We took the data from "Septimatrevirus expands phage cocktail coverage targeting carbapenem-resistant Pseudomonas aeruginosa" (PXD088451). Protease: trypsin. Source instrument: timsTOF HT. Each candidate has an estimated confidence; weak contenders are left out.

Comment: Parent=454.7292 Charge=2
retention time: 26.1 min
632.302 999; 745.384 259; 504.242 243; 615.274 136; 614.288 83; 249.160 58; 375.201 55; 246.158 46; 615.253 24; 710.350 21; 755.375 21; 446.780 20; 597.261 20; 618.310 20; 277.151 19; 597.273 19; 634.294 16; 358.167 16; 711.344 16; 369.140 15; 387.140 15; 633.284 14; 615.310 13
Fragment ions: 632.302 y5 | 745.384 y6 | 504.242 y4 | 615.274 y5-NH3 | 614.288 y5-H2O | 249.160 a2 | 375.201 y3 | 246.158 y2 | 277.151 b2 | 358.167 y3-NH3
Sequences that fit: {"YLQEEAR": "99%"}
Mods: none | Formula: C39H61N11O14 | Calculated monoisotopic mass: 907.4399 Da | Precursor mass error: +4.3 ppm | Bond coverage: 5 of 6 | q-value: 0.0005 | Neutral mass: 907.444 Da | Order not fixed by the main ion series: A6-R7